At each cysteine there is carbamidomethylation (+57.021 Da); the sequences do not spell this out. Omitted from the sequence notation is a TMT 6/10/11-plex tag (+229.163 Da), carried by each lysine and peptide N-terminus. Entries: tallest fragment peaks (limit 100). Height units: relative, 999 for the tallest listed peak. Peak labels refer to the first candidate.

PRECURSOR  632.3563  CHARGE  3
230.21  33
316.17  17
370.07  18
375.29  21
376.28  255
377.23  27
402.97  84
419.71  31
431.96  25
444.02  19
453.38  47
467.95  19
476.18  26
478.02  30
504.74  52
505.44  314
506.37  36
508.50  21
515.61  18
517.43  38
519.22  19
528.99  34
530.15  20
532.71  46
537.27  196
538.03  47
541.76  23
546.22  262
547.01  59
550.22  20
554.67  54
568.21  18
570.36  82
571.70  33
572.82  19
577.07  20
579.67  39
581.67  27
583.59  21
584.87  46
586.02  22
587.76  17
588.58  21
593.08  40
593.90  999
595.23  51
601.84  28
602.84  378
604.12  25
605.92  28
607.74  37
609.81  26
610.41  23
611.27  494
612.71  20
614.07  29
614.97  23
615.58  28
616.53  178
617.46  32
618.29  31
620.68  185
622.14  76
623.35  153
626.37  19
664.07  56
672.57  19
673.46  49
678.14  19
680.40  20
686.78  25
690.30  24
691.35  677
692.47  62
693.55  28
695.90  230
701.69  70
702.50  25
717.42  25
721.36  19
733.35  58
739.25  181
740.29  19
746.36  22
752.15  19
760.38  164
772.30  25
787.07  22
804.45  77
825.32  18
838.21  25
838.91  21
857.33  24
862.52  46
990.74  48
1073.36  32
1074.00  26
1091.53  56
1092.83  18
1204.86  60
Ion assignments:
  376.28 y1
  505.44 y2
  691.35 y4
  804.45 y5
  402.97 y5 2+
  517.43 y7 2+
  570.36 b4
  733.35 b5
  862.52 b6
  1091.53 b8
  546.22 b8 2+
  602.84 b9 2+
  695.90 b11 2+
  537.27 b8-H2O 2+
  593.90 b9-H2O 2+
  760.38 b12 2+ or y11-H2O 2+
  377.23 y1 isotope
  506.37 y2 isotope
  692.47 y4 isotope
Best hit: AGLVYEQTLGEEK
Match confidence: firm
Modifications: only the fixed ones | Formula: C79[13C]8H141N17[15N]2O27 | Error: +0.9 ppm | Matched intensity: 54% | From protein: T-complex protein 1 subunit zeta 2 (PAPYR_10494, A0ABQ8U8P9) | Protein positions: 334-346 | Organism: Paratrimastix pyriformis | Cleavage: one end was not made by the enzyme | Residues whose order the peaks leave open: A1-V4, Q7-T8, G10-E11

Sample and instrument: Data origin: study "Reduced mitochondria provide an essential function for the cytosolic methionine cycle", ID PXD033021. The sample material stems from Paratrimastix pyriformis. Conditions of this sample: material: cells; tmt channels: differential centrifugation subcellular fractions (LOPIT). Proteins were cut into peptides with trypsin. The measurements used Orbitrap Fusion as the mass spectrometer and CID for fragmentation. Expect fragment mass errors of up to 0.5 m/z.